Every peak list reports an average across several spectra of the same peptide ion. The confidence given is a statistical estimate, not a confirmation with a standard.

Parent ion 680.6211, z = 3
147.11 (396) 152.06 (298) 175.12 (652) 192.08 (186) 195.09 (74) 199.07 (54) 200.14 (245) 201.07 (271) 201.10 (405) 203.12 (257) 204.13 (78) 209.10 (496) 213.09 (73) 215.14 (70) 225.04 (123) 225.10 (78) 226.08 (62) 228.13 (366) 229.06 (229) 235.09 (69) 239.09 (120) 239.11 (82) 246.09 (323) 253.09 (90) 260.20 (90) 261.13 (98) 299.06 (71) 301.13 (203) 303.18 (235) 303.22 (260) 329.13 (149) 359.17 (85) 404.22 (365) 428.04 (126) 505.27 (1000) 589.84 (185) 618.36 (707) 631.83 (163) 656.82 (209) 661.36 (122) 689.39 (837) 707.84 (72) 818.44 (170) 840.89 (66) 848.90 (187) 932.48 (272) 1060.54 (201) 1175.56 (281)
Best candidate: MNT(ph)EATHDQNEALTTGAR
Posterior probability: 0.75
Lower-ranked matches: MNTEAT(ph)HDQNEALTTGAR, 0.20
The doubt is over which residue is modified.
From protein: Cytoskeleton protein RodZ (rodZ, P27434)
Labelled peaks, taking the likeliest candidate: 175.12: y1 | 215.14: internal LT | 225.10: internal HD-CO | 229.06: b2-NH3 | 239.11: internal TH | 246.09: b2 | 253.09: internal HD | 303.18: y3 | 329.13: b3-H3PO4 | 404.22: y4 | 505.27: y5 | 618.36: y6 | 656.82: y12++ | 689.39: y7 | 818.44: y8 | 932.48: y9 | 1060.54: y10 | 1175.56: y11

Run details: The sample was sourced from Escherichia coli. Fragment ions were generated by HCD.